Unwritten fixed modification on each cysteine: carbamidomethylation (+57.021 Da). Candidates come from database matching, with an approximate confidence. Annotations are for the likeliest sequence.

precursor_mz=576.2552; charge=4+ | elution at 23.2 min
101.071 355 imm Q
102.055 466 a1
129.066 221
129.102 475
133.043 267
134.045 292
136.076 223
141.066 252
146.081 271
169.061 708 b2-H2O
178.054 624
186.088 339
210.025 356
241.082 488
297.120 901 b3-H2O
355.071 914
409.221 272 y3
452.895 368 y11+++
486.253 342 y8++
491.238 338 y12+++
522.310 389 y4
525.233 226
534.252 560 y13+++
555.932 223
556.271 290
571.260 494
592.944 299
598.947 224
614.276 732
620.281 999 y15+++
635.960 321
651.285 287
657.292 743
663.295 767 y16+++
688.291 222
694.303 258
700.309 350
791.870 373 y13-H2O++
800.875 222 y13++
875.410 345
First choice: EGQEEEEDNRDSSM[+15.9949]KLSFR (confidence 0.90)
Mods: oxidation on M14
Mass error: +4.4 ppm
Cleavages seen: 8 of 18
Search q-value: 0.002
From protein: Chromogranin-A (CHGA, P10645)
Protein positions: 359-377
Organism: Homo sapiens
Measured neutral mass: 2300.992 Da
Order not shown by the fragments: E1-Q3, N9-D11, S12-K15, S17-R19

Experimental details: The sample was sourced from Homo sapiens. Sample conditions: genotype: wild type. The peptides under study were measured in the absence of a protease digestion step. What were the spectra measured on? Orbitrap Exploris 480.